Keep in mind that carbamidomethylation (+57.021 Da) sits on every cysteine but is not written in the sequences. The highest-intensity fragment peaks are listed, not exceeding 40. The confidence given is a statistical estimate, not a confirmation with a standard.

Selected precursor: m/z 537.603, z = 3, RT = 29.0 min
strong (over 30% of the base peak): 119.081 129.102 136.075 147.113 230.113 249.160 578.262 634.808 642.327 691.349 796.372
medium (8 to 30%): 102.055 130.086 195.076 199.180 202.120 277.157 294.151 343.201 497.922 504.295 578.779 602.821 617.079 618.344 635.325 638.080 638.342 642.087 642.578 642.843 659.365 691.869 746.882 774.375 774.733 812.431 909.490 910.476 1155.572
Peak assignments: y1-H2O = 129.10, y1-NH3 = 130.09, y1 = 147.11, a2 = 202.12, b2 = 230.11, y2 = 294.15, b3 = 343.20, y10²⁺ = 578.26, y11²⁺ = 634.81, y12²⁺ = 691.35
Sequence: TQLLNNDGHNPLM(ox)K
Confidence: probable
Intensity explained: 35%
Source protein: Dedicator of cytokinesis protein 11 (DOCK11, Q5JSL3)
Organism: Homo sapiens
Measured neutral mass: 1609.787 Da

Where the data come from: The sample comes from Homo sapiens. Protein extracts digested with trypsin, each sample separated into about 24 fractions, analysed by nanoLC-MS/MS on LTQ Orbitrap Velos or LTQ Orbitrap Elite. Enzymatic digestion was performed using trypsin. The technique used to fragment the peptides was HCD.